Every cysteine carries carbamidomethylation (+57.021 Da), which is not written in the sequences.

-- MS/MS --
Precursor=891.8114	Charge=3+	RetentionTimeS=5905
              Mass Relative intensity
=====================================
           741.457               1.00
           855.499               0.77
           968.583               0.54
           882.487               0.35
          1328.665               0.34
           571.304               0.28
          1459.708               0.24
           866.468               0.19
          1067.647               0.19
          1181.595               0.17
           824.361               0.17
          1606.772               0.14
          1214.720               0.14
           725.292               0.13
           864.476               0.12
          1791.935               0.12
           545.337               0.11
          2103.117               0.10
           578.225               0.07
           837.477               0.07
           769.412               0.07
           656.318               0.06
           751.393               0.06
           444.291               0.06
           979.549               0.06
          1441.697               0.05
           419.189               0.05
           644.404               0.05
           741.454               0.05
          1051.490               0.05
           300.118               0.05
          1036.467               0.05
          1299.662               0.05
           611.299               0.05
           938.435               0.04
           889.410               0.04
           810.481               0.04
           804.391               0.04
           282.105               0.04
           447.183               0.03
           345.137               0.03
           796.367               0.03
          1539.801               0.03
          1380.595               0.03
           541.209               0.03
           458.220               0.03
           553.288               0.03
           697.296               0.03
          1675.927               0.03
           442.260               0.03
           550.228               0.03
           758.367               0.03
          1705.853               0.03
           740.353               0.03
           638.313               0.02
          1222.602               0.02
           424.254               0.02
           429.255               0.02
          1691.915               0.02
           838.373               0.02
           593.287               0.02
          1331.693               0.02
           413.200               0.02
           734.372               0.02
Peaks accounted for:
282.105 internal PSD-H2O
300.118 internal PSD
345.137 internal SQE
413.200 internal LPSD
424.254 b4-H2O
442.260 b4
444.291 y4
447.183 internal PSDF
458.220 internal ISQE
541.209 internal DFMF
545.337 y5
553.288 b5-H2O
571.304 b5
578.225 internal PSDFM
611.299 internal PTLPSD
644.404 y6
725.292 internal PSDFMF
741.457 y7
751.393 b7-H2O
769.412 b7
855.499 y8
864.476 b8-H2O
882.487 b8
968.583 y9
979.549 b9
1067.647 y10
1181.595 b11
1214.720 y11
1328.665 b12
1441.697 b13-H2O
1459.708 b13
1606.772 b14
1705.853 b15
1791.935 y16
2103.117 y19
Match: LISQEPTLPSDFMFVINPVTGVIR
Est. probability: 99%
Mods: none
Error: -4.6 ppm
Explained intensity: 81%
Cleavages seen: 15 of 23
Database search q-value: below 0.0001
Protein: Cadherin domain-containing protein (A0A8C9Z9J3)

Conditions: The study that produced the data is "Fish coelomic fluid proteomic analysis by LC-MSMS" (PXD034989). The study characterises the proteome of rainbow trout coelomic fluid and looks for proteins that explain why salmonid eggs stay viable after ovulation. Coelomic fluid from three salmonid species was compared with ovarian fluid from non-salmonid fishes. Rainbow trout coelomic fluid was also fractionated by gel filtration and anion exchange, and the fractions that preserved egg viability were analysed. Protease: trypsin. Recorded on timsTOF Pro.